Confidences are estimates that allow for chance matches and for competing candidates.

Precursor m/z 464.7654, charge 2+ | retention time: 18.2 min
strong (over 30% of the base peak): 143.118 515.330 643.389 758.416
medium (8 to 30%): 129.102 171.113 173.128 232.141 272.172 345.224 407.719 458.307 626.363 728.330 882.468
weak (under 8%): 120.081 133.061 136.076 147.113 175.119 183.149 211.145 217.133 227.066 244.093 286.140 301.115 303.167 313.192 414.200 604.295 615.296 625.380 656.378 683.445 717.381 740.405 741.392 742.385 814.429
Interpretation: AVDQGLIGR
ID confidence: 99%
Modifications: none
Formula: C39H69N13O13
Error: +2.7 ppm
Intensity explained: 71%
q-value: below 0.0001
Protein's organism: Cellulophaga lytica
Precursor neutral mass: 927.516 Da
Residues whose order the peaks leave open: A1-V2
Marked peaks: 175.119 y1; 232.141 y2; 345.224 y3; 458.307 y4; 515.330 y5; 643.389 y6; 758.416 y7; 171.113 b2; 286.140 b3; 414.200 b4; 626.363 y6-NH3; 740.405 y7-H2O; 741.392 y7-NH3; 143.118 a2; 244.093 int(DQ); 301.115 int(DQG)

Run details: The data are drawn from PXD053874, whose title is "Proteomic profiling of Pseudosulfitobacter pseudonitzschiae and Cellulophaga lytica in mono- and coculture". The study's record names Cellulophaga lytica and Pseudosulfitobacter pseudonitzschiae. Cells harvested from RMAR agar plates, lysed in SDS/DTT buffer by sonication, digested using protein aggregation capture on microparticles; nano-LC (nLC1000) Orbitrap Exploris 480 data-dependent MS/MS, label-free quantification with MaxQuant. Proteins were digested with trypsin. Instrument used: Orbitrap Exploris 480. Fragmentation used: HCD.